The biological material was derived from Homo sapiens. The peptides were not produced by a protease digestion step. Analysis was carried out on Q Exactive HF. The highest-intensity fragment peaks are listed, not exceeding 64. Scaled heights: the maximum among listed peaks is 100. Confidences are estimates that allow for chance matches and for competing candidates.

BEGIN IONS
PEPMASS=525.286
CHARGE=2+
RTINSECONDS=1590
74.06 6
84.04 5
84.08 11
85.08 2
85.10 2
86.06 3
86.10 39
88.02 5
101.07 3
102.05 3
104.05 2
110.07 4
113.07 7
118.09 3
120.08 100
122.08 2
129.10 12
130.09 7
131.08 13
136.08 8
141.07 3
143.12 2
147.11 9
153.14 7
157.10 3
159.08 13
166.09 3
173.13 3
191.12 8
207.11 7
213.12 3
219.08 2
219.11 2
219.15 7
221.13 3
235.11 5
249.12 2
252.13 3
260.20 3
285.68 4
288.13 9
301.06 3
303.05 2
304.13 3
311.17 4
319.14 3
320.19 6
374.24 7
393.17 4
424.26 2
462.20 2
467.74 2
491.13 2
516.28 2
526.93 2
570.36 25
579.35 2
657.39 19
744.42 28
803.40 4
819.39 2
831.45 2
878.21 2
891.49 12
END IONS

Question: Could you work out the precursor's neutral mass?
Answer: M = (m/z − 1.00728) × 2 = 1048.557 Da.

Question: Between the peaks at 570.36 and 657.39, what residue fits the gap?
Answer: The spacing of 87.03 matches serine (S), whose residue mass is 87.03.

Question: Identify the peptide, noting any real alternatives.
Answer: GTFSSPVNLK - firm

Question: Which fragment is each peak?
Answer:
F immonium	120.08
L/I immonium	86.10
y7	744.42
y5	570.36
y6	657.39
b2	159.08
a2	131.08
y8	891.49
y1-H2O	129.10
K-NH3 immonium	84.08
y1	147.11
b3-H2O	288.13
y1-NH3	130.09
int. FS-CO	207.11
y3	374.24
T immonium	74.06
y6-H2O 2+	320.19
int. FS	235.11
int. PVN	311.17
y5 2+	285.68
b4	393.17
int. TF-CO	221.13
y2	260.20
b2-H2O	141.07
b5-H2O	462.20
precursor-H2O 2+	516.28
int. TF	249.12

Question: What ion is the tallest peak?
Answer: Peak m/z 120.08 -> F immonium: the immonium ion of phenylalanine.

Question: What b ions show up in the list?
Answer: b2 and b4.